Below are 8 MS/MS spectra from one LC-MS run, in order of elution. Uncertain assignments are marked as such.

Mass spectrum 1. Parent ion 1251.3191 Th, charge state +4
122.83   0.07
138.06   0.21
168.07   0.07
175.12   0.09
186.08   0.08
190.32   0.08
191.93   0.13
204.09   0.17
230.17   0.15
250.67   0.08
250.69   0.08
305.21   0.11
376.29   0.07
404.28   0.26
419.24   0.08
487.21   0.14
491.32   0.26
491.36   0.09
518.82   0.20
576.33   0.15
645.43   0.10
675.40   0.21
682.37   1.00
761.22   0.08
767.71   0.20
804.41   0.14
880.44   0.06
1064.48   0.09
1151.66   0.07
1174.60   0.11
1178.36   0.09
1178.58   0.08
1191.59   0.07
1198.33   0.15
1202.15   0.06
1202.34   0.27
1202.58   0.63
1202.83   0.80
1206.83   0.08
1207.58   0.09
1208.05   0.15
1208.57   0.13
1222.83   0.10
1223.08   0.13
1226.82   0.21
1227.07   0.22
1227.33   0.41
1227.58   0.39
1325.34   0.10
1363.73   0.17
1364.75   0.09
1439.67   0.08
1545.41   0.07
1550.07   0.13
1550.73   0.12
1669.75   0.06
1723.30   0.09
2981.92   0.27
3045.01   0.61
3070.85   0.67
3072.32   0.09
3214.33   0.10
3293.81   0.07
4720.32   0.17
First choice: (tmtpro)-VSPSPS(ph)QES(ph)LSSSK(tmtpro)SDTDMGVC(cam)SGTDEDPDDK(tmtpro)NAPFR
Probability: 0.10
Not ruled out: (tmtpro)-VSPSPS(ph)QESLSSSK(tmtpro)S(ph)DTDMGVC(cam)SGTDEDPDDK(tmtpro)NAPFR (0.10); (tmtpro)-VSPSPS(ph)QESLSS(ph)SK(tmtpro)SDTDMGVC(cam)SGTDEDPDDK(tmtpro)NAPFR (0.10); (tmtpro)-VSPSPS(ph)QESLS(ph)SSK(tmtpro)SDTDMGVC(cam)SGTDEDPDDK(tmtpro)NAPFR (0.10)
Explained peaks (first sequence):
682.37	y9^2+
1227.33	parent-H3PO4^4+ 2nd isotope
1227.58	parent-H3PO4^4+ 3rd isotope
491.32	b2
404.28	b1
1227.07	parent-H3PO4^4+ isotope
675.40	b4
1226.82	parent-H3PO4^4+
518.82	y6^2+
1363.73	y9
1208.05	y19^2+
576.33	y7^2+
804.41	y11^2+
305.21	cleaved tag
175.12	y1
1064.48	y16^2+
419.24	y3
376.29	a1

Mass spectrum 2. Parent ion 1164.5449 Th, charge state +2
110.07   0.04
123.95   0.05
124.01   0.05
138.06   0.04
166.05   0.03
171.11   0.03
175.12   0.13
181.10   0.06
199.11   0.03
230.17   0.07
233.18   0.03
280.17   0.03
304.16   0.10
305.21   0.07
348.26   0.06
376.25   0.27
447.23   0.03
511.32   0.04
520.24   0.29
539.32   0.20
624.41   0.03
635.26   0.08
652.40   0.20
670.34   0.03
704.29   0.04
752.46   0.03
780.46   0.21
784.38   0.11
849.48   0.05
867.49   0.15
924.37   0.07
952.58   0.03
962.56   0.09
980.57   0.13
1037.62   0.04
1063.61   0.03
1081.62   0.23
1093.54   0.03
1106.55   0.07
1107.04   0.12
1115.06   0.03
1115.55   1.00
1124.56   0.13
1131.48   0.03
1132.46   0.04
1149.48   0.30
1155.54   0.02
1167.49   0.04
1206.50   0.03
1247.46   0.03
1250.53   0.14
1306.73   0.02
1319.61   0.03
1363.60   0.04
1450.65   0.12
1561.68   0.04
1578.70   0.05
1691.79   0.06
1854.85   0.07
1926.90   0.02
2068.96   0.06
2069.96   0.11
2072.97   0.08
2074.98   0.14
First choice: (tmtpro)-AYLQSITPQGYS(ph)DSEER
Probability: 0.99
Mods: a TMTpro tag on the N-terminus and phosphorylation on S12
Intensity explained: 74%
Protein match: Zinc finger E-box-binding homeobox 2 (Zeb2, Q9R0G7)
Explained peaks:
1115.55	parent-H3PO4^2+
1149.48	y10-H3PO4
520.24	y4
376.25	b1
1081.62	b7
780.46	b4
652.40	b3
539.32	b2
867.49	b5
1250.53	y11-H3PO4
175.12	y1
980.57	b6
1450.65	y13-H3PO4
304.16	y2
962.56	b6-H2O
635.26	y5
924.37	y8-H3PO4
1854.85	y16-H3PO4
305.21	cleaved tag
348.26	a1
181.10	TP-H2O internal
1691.79	y15-H3PO4
1578.70	y14-H3PO4
849.48	b5-H2O
1363.60	y12-H3PO4
511.32	a2
704.29	y6-H3PO4
952.58	a6
1247.46	y10
1063.61	b7-H2O
199.11	TP internal
624.41	a3
171.11	TP-CO internal
752.46	a4
1306.73	b9
1155.54	parent-H2O^2+

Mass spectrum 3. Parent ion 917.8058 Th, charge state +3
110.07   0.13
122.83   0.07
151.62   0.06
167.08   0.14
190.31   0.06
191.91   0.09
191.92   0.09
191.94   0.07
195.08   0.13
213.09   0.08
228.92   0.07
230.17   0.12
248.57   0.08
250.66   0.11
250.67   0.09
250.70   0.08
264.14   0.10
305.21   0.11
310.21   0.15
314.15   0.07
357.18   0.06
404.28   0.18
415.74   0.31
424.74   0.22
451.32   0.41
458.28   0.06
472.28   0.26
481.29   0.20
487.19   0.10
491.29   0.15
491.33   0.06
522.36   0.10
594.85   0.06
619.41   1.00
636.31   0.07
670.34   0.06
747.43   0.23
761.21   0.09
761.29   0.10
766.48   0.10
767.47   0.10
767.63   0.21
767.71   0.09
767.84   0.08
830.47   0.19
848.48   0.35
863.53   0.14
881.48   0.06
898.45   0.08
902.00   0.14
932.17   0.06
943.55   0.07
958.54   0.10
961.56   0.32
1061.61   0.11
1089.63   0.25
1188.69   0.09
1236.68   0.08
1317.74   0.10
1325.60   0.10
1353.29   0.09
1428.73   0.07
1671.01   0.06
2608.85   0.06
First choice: (tmtpro)-VTGGQTIQVETSSES(ph)PFPAK(tmtpro)
Probability: 0.75
Not ruled out: (tmtpro)-VTGGQTIQVETSS(ph)ESPFPAK(tmtpro) (0.10); (tmtpro)-VTGGQTIQVETS(ph)SESPFPAK(tmtpro) (0.10)
Protein match: Microtubule-associated protein 2 (Map2, P20357)
Explained peaks (first sequence):
619.41	y3
451.32	y1
848.48	b6
961.56	b7
1089.63	b8
747.43	b5
830.47	b6-H2O
404.28	b1
310.21	y3^2+
863.53	y5
1061.61	y7-H3PO4
305.21	cleaved tag
1317.74	b10
522.36	y2
766.48	y4
1188.69	b9
943.55	b7-H2O
357.18	QVE internal

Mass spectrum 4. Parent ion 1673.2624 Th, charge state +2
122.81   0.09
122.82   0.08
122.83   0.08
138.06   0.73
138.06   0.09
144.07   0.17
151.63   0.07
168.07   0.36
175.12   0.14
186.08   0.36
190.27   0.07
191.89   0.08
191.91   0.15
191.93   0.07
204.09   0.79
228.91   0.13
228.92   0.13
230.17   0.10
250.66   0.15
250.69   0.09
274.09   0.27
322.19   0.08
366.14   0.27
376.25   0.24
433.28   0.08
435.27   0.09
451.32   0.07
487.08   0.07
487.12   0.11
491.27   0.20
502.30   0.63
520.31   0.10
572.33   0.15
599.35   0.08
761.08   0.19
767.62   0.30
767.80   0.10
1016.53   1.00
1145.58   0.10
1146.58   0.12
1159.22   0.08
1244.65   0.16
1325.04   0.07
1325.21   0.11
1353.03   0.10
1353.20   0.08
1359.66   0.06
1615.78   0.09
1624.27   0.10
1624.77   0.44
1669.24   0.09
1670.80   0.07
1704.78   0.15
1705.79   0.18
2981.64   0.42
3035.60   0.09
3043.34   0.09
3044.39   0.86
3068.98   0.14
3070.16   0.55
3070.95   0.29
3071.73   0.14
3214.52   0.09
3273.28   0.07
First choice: (tmtpro)-AGS(ph)PLC(cam)NSNLQDSEEDVEPPSYHLFR
Probability: 0.85
Not ruled out: (tmtpro)-AGSPLC(cam)NS(ph)NLQDSEEDVEPPSYHLFR (0.15)
Mods: a TMTpro tag on the N-terminus, phosphorylation on S3 and carbamidomethylation on C6
Intensity explained: 26%
Protein match: Rho GTPase-activating protein 35 (Arhgap35, Q91YM2)
Explained peaks (first sequence):
1016.53	y8
502.30	b3-H3PO4
376.25	b1
1705.79	y14 isotope
1244.65	y10
572.33	y4
1704.78	y14
175.12	y1
1146.58	y9 isotope
1145.58	y9
1624.27	parent-H3PO4^2+
435.27	y3
322.19	y2
599.35	b4-H3PO4
433.28	b2
1359.66	y11

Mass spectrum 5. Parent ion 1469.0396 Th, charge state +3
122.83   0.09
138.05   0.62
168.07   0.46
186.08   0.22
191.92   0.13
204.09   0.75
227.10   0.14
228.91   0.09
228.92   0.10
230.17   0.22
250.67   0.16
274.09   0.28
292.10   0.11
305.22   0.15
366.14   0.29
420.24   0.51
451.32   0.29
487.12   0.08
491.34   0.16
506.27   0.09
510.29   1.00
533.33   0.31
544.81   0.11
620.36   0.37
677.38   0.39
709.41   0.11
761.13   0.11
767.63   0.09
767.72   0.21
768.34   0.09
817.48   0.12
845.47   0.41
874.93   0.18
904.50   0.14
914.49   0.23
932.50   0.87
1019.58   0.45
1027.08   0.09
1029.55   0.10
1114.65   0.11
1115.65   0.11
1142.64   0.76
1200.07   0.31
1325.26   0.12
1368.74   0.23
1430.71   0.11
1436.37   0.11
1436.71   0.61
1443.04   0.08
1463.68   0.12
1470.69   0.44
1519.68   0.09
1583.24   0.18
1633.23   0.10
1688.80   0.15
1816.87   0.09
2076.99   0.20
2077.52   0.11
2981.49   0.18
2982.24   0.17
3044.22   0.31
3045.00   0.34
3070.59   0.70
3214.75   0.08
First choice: (tmtpro)-DISGPASPLPEPSLEDSSAQFEGSENC(cam)LS(ph)PGREEK(tmtpro)
Probability: 0.85
Mods: a TMTpro tag on the N-terminus, carbamidomethylation on C27, phosphorylation on S29 and a TMTpro tag on K35
Intensity explained: 46%
Protein match: Src homology 2 domain containing F (Shf, A2AQ89)
Explained peaks:
510.29	y6^2+
932.50	b7
1142.64	b9
420.24	b1
1019.58	y6
845.47	b6
677.38	b4
620.36	b3
533.33	b2
451.32	y1
1368.74	b11
914.49	b7-H2O
874.93	y13-H3PO4^2+
1583.24	y26-H3PO4^2+
305.22	cleaved tag
227.10	PE internal
904.50	a7
817.48	a6
709.41	y3
1115.65	a9 isotope
1436.37	parent-H3PO4^3+
1114.65	a9
544.81	y7-H3PO4^2+
1029.55	b8

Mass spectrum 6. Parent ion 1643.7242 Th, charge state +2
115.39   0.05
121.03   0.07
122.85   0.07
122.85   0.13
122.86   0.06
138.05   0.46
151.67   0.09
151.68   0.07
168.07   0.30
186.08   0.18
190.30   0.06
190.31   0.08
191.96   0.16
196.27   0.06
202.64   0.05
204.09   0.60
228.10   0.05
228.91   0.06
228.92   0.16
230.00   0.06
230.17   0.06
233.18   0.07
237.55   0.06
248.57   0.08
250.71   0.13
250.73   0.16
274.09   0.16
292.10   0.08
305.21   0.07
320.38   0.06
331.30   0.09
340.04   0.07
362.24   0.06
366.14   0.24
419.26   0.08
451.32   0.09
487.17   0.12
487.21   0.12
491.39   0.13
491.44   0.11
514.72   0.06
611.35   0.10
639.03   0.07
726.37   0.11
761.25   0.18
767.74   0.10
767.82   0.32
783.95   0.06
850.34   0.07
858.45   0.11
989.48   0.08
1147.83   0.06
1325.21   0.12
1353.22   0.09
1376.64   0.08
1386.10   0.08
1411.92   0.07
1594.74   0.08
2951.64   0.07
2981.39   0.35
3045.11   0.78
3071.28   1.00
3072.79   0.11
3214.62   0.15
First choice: (tmtpro)-GGPGPGMMC(cam)GAVS(ph)DLLSDTEEDDK(tmtpro)C(cam)
Probability: 0.45
Not ruled out: (tmtpro)-GGPGPGMMC(cam)GAVSDLLS(ph)DTEEDDK(tmtpro)C(cam) (0.35); (tmtpro)-GGPGPGMMC(cam)GAVSDLLSDT(ph)EEDDK(tmtpro)C(cam) (0.10)
Protein match: Voltage-dependent R-type calcium channel subunit alpha (Cacna1e, A0A087WS83)
Explained peaks (first sequence):
858.45	b7
726.37	y3
611.35	y2
419.26	b2
1594.74	parent-H3PO4^2+
1376.64	b12
989.48	b8
305.21	cleaved tag
362.24	b1

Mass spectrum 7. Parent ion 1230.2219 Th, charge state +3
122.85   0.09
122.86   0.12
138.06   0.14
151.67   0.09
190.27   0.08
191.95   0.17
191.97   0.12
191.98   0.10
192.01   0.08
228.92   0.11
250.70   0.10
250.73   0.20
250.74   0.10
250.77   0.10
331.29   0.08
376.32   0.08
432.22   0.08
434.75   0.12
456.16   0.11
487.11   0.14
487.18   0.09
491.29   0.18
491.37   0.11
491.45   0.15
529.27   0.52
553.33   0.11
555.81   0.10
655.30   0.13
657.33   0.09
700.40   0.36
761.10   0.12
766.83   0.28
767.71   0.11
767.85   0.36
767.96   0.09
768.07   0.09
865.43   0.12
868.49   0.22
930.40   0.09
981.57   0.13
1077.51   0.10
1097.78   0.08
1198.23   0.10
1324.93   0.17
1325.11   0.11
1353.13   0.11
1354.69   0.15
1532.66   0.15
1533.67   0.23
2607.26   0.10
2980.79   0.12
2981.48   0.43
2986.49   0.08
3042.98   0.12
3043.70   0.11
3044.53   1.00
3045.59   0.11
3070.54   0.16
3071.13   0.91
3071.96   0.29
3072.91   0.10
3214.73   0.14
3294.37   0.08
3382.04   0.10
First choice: (tmtpro)-FTFPALEEDVIYDDVPC(cam)ES(ph)PDAHQPGAER
Probability: 0.90
Mods: a TMTpro tag on the N-terminus, carbamidomethylation on C17 and phosphorylation on S19
Intensity explained: 25%
Protein match: Rho guanine nucleotide exchange factor 10-like protein (Arhgef10l, A2AWP8)
Explained peaks:
529.27	y5
700.40	b3
766.83	y14-H3PO4^2+
1533.67	y14-H3PO4 isotope
868.49	b5
1354.69	b9
1532.66	y14-H3PO4
981.57	b6
655.30	PALEED internal
865.43	y8
553.33	b2
1077.51	y10
657.33	y6
432.22	y4

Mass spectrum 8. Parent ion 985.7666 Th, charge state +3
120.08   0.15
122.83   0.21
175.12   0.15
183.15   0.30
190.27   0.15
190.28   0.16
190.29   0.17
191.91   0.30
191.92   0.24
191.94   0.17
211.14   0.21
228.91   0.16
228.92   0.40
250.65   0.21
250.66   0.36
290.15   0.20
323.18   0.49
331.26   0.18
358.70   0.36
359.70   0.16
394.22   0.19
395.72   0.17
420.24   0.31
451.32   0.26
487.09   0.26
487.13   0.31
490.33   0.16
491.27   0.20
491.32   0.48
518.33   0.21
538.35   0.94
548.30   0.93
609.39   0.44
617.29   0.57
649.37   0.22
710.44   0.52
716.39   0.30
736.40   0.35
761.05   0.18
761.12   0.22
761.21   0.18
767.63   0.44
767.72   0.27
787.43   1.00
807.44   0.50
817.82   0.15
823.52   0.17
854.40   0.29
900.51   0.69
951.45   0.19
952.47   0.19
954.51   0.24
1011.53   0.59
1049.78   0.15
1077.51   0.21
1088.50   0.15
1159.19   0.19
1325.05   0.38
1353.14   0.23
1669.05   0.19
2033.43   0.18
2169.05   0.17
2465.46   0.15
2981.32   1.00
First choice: (tmtpro)-NVMSAFGLTDDQVS(ph)GPPS(ph)APTEDR
Probability: 0.75
Not ruled out: (tmtpro)-NVMSAFGLT(ph)DDQVSGPPS(ph)APTEDR (0.10)
Protein match: TFG protein (Tfg, Q9Z1A1)
Explained peaks (first sequence):
1011.53	b7
617.29	y5
807.44	b5
736.40	b4
854.40	y8-H3PO4
954.51	b6
649.37	b3
518.33	b2
290.15	y2
951.45	y9-H3PO4
490.33	a2
120.08	immonium F
175.12	y1

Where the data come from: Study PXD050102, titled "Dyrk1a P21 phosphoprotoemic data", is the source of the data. The sample derives from Mus musculus. Sample details: material: whole brain; time: postnatal day 21; extract: phosphopeptide immunoaffinity enrichment. The peptides come from proteins digested with trypsin. Recorded with HCD fragmentation (instrument: Orbitrap Fusion).